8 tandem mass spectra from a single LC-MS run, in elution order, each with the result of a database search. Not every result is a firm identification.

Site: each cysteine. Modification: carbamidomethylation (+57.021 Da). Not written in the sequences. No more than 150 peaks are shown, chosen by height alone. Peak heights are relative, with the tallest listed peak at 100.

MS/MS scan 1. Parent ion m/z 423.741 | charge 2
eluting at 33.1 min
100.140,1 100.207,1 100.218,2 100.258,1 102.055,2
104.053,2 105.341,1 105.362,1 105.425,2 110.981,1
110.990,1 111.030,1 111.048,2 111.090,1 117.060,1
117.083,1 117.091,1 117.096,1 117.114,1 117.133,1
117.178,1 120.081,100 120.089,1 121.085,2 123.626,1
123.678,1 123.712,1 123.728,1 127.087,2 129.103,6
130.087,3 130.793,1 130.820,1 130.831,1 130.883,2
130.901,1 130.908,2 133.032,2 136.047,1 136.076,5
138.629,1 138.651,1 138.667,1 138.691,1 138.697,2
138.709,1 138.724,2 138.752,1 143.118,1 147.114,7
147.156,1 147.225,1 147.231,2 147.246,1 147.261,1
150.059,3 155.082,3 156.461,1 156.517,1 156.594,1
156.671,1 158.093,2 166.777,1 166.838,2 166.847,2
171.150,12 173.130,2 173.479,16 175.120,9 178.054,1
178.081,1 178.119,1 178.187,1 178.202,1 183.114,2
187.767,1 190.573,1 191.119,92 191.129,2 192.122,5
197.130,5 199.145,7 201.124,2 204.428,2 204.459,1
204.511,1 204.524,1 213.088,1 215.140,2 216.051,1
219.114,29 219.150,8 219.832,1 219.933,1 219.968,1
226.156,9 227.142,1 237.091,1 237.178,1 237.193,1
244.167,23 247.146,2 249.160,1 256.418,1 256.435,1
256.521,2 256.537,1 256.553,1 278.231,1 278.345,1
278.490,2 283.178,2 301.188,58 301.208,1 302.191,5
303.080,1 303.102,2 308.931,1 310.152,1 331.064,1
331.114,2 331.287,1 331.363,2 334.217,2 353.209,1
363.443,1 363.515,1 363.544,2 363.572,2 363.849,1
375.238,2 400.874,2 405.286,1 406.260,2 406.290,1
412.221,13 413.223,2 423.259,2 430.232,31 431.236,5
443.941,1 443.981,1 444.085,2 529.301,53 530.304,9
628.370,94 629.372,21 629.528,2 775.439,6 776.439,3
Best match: no peptide assigned

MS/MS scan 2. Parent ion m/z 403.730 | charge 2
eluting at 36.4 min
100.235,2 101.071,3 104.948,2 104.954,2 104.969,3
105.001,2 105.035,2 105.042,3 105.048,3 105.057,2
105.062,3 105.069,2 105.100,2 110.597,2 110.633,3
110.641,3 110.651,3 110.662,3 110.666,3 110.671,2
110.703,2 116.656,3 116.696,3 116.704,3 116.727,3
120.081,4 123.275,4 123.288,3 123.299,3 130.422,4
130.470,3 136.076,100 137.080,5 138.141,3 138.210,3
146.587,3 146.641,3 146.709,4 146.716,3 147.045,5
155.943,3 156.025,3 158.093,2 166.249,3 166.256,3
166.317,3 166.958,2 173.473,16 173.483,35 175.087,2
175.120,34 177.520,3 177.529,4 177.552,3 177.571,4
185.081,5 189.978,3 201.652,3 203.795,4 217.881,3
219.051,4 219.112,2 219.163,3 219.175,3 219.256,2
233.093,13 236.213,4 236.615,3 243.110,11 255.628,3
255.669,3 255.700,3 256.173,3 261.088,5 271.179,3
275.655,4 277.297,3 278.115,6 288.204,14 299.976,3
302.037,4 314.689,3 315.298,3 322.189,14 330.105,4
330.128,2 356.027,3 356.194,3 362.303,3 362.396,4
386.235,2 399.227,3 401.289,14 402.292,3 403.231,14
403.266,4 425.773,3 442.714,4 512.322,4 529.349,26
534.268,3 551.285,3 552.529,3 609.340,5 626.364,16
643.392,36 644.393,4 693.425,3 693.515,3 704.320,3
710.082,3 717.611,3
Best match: no reliable match

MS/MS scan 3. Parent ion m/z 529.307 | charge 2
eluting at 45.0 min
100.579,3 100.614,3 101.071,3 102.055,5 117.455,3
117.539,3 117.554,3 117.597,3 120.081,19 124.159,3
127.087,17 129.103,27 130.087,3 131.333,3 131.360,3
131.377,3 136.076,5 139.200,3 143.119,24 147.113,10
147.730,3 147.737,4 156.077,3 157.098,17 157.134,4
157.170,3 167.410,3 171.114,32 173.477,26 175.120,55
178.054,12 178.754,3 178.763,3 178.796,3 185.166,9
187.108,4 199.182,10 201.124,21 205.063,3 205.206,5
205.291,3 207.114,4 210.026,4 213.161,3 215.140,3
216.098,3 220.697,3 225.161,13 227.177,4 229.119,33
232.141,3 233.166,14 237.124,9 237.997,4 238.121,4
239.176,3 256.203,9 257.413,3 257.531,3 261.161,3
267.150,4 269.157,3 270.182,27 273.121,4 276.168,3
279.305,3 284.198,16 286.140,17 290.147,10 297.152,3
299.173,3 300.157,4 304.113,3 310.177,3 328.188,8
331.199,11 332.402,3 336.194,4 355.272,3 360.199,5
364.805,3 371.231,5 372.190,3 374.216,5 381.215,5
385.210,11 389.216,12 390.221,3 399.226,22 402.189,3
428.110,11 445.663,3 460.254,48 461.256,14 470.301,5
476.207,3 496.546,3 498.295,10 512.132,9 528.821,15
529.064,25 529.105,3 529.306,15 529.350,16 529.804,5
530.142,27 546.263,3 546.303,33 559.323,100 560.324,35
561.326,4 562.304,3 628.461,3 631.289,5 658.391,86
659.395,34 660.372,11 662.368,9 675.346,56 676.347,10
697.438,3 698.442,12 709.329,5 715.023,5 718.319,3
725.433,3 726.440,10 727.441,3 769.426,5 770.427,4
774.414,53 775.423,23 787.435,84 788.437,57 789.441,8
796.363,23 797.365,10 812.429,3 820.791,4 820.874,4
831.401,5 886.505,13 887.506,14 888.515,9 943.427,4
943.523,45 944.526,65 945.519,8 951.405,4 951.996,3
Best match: LGVEVVAVDR as its M+1 isotope
P(correct): 0.90
Theoretical neutral mass: 1055.5975 Da
Matched peaks: 102.055 is immonium E | 129.103 is internal GV-CO | 143.119 is a2 | 157.098 is internal GV | 171.114 is b2 | 175.120 is y1 | 201.124 is internal VE-CO | 229.119 is internal VE | 270.182 is b3 | 273.121 is y2-NH3 | 286.140 is internal GVE | 290.147 is y2 | 310.177 is internal VEV-H2O | 328.188 is internal VEV | 371.231 is a4 | 372.190 is y3-NH3 | 381.215 is b4-H2O | 385.210 is internal GVEV | 389.216 is y3 | 390.221 is y3 M+1 | 399.226 is b4 | 460.254 is y4 | 461.256 is y4 M+1 | 470.301 is a5 | 498.295 is b5 | 559.323 is y5 | 560.324 is y5 M+1 | 561.326 is y5 M+2 | 658.391 is y6 | 659.395 is y6 M+1 | 769.426 is y7-H2O | 770.427 is y7-H2O M+1 | 787.435 is y7 | 788.437 is y7 M+1 | 789.441 is y7 M+2 | 886.505 is y8 | 887.506 is y8 M+1 | 888.515 is y8 M+2 | 943.523 is y9 | 944.526 is y9 M+1

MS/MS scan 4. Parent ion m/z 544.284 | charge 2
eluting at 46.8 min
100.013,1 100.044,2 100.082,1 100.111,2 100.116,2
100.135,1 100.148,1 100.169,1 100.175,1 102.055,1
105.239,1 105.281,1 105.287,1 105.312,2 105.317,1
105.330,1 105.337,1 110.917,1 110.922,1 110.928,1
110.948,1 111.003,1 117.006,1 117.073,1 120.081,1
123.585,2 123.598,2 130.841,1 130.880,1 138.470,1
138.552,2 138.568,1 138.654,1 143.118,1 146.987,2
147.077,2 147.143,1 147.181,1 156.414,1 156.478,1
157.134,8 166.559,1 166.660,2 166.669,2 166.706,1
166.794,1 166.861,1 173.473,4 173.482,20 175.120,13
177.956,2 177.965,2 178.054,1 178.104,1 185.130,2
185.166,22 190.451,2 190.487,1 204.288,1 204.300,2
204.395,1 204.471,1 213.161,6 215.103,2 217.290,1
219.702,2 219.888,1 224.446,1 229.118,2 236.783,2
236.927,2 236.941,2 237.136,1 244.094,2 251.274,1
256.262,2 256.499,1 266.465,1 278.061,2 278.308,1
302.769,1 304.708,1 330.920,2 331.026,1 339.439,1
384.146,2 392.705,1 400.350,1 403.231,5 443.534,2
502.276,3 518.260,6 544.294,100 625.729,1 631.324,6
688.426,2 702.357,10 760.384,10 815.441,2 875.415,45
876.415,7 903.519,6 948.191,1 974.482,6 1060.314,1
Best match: LVDELDLDR
P(correct): 0.85
Theoretical neutral mass: 1086.5557 Da
Matched peaks: 102.055 is immonium E | 175.120 is y1 | 185.166 is a2 | 213.161 is b2 | 403.231 is y3 | 518.260 is y4 | 760.384 is y6 | 875.415 is y7 | 876.415 is y7 M+1 | 974.482 is y8

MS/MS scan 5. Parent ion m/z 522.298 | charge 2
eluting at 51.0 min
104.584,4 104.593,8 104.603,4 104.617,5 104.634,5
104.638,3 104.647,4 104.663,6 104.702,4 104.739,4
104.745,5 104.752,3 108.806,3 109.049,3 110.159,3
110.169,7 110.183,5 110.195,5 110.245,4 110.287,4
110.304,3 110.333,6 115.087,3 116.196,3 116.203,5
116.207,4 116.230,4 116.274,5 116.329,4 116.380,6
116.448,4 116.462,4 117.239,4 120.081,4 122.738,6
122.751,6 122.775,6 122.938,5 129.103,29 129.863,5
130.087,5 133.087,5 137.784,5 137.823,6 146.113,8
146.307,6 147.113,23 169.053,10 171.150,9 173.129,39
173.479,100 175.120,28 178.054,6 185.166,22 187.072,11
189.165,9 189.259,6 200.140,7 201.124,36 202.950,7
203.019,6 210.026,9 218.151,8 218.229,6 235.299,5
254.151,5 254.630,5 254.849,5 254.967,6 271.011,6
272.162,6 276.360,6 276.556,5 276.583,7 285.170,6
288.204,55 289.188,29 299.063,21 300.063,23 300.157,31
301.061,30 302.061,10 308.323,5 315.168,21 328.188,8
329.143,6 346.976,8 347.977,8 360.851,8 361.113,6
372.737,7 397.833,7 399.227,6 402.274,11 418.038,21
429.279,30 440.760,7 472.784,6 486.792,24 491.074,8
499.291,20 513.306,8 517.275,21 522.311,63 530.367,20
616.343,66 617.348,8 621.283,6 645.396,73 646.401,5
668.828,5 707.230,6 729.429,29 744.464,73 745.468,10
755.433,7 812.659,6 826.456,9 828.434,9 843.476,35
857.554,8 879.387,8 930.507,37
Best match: LSNIVNDLR
P(correct): 0.95
Theoretical neutral mass: 1042.5771 Da
Matched peaks: 173.129 is a2 | 175.120 is y1 | 201.124 is b2 | 288.204 is y2 | 315.168 is b3 | 517.275 is y4 | 616.343 is y5 | 617.348 is y5 M+1 | 729.429 is y6 | 843.476 is y7 | 930.507 is y8
Probable co-eluting peptide: ADLVDKIAAK [z=2] - 147.113 is y1 | 187.072 is b2 | 218.151 is y2 | 289.188 is y3 | 300.157 is b3 | 399.227 is b4 | 402.274 is y4 | 530.367 is y5 | 645.396 is y6 | 744.464 is y7 | 755.433 is b7 | 857.554 is y8

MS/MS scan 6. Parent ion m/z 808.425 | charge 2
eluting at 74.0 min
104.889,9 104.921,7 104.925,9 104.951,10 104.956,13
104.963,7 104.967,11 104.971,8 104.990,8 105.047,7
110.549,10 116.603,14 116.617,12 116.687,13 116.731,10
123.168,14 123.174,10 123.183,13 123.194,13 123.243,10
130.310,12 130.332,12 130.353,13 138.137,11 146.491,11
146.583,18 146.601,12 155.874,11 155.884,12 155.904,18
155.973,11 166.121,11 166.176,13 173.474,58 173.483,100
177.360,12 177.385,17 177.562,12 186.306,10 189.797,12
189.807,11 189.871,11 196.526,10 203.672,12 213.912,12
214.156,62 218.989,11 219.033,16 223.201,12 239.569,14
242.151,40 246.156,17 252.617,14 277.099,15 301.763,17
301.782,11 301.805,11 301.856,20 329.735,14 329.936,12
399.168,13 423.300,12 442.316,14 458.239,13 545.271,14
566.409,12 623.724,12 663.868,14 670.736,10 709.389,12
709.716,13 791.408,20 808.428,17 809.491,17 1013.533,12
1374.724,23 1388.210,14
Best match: no confident match

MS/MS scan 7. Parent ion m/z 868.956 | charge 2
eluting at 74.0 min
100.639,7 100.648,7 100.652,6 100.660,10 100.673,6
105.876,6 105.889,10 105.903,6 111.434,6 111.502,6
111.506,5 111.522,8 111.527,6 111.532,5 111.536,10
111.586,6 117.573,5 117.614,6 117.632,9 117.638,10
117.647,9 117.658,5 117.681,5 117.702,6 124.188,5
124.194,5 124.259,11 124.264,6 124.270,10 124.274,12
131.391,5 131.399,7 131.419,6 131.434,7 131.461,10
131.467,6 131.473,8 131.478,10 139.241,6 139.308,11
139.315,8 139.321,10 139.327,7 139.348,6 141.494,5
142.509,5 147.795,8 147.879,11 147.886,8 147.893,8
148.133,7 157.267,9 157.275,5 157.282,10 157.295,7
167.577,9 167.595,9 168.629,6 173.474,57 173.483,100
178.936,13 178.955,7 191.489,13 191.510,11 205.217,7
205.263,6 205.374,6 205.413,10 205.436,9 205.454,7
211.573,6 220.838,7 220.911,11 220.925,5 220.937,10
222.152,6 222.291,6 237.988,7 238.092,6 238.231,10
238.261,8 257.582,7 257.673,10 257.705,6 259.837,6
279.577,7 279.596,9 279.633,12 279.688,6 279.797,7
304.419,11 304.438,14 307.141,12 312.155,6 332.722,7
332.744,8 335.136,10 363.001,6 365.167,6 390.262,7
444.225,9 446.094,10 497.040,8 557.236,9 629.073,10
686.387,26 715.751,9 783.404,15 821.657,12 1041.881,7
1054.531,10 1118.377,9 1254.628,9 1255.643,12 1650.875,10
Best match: EVILEVAAEPLEPGDR
P(correct): 0.45
Matched peaks: 444.225 is y4 | 783.404 is y7 | 1054.531 is y10

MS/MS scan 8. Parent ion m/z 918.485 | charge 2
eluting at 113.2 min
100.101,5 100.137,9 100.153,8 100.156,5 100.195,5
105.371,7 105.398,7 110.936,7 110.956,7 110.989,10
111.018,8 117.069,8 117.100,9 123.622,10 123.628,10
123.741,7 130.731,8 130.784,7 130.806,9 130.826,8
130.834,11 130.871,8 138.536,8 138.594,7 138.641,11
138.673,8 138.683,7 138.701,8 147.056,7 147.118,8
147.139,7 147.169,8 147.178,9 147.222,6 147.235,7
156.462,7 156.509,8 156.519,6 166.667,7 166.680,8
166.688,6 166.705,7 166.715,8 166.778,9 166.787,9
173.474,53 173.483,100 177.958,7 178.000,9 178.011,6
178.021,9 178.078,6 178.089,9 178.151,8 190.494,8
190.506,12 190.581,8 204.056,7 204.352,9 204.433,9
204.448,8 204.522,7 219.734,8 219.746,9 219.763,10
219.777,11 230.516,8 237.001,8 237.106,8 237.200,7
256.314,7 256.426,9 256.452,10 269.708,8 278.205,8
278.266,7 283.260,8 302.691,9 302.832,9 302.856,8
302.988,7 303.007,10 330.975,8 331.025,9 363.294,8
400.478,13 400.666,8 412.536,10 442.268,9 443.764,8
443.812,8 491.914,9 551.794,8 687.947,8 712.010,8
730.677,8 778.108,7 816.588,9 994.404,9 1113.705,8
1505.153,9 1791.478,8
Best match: unknown

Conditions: The sample was sourced from Nitratidesulfovibrio vulgaris str. Hildenborough. Cell pellets freeze-thaw lysed, deoxycholate, DTT/IAA, in-solution trypsin digestion, BSA spike, C18 ziptip desalting; nanoLC C18 120-min gradient, Orbitrap Fusion positive mode, CID MS2 in ion trap, label-free. Conditions of this sample: strain: Hildenborough DSM 644; material: whole cell pellet; treatment: no sulfamethoxazole; dose: 0 µM; medium: hydrogen, acetate, sulfate; time: day 31, late stationary phase; extract: tryptic digest of crude extract. The protease here was trypsin. Run on Orbitrap Fusion, fragmented with HCD.